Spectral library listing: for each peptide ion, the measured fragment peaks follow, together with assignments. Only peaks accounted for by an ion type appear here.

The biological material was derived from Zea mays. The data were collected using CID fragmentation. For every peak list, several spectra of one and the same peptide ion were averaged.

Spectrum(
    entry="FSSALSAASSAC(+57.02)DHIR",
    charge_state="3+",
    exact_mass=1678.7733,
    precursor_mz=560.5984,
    mz_values=np.array([207.109,235.104,304.123,375.159,393.170,425.255,429.691,473.207,508.725,540.280,544.242,578.753,587.758,635.295,644.299,679.818,700.309,714.327,723.333,766.849,771.345,858.376,927.396,928.388,945.407,1016.443,1087.479,1174.511]),
    intensity_values=np.array([137,125,242,172,123,253,119,243,339,214,328,128,824,103,508,234,547,115,456,332,558,765,92,80,999,689,344,366]),
    label=["a2","b2","b3-H2O","b4-H2O","b4","y3","y7(2+)","y8(2+)","y9(2+)","y4","y10(2+)","y11-H2O(2+)","y11(2+)","y12-H2O(2+)","y12(2+)","y13(2+)","y5","y14-H2O(2+)","y14(2+)","y15(2+)","y6","y7","y8-H2O","y8-NH3","y8","y9","y10","y11"]
)
Match probability: 0.99